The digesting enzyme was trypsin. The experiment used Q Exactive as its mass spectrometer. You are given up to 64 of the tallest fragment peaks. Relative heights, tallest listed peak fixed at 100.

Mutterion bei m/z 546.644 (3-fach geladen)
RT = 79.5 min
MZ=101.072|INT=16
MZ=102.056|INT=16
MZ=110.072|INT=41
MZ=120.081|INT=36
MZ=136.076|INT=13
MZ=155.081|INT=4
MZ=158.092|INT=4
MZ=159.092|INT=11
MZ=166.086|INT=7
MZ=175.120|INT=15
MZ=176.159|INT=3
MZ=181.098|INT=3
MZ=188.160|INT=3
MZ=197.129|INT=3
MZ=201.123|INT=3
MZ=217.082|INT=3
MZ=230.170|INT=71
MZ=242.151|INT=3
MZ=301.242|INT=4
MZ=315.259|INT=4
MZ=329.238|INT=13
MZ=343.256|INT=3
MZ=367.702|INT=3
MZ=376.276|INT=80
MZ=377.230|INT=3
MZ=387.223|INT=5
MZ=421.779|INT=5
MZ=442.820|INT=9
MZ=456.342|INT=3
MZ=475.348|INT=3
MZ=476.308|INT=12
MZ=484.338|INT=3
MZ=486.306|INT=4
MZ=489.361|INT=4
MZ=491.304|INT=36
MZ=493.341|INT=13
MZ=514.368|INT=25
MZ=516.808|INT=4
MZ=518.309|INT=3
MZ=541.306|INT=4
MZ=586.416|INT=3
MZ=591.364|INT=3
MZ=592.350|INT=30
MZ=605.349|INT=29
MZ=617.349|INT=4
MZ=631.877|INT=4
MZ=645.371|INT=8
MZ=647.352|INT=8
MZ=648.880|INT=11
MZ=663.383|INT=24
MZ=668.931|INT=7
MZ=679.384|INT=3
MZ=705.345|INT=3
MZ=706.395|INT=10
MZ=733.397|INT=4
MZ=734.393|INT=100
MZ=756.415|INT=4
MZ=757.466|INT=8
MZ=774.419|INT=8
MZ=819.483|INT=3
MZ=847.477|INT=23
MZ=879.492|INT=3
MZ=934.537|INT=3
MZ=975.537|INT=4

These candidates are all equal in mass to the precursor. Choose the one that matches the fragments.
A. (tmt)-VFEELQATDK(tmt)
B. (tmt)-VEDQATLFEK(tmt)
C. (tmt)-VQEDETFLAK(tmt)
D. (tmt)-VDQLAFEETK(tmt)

A. Number of matched b and y ions: 10 for A, 2 for B, 2 for C and 2 for D.

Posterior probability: 99%
Interpreted peaks: 101.072 (immonium Q), 102.056 (immonium E), 120.081 (immonium F), 217.082 (TD internal), 230.170 (cleaved tag), 242.151 (LQ internal), 301.242 (a1), 329.238 (b1), 376.276 (y1), 387.223 (y5-H2O(2+)), 476.308 (b2), 491.304 (y2), 592.350 (y3), 605.349 (b3), 645.371 (y4-H2O), 663.383 (y4), 706.395 (a4), 734.393 (b4), 774.419 (y5-NH3), 819.483 (a5), 847.477 (b5), 975.537 (b6)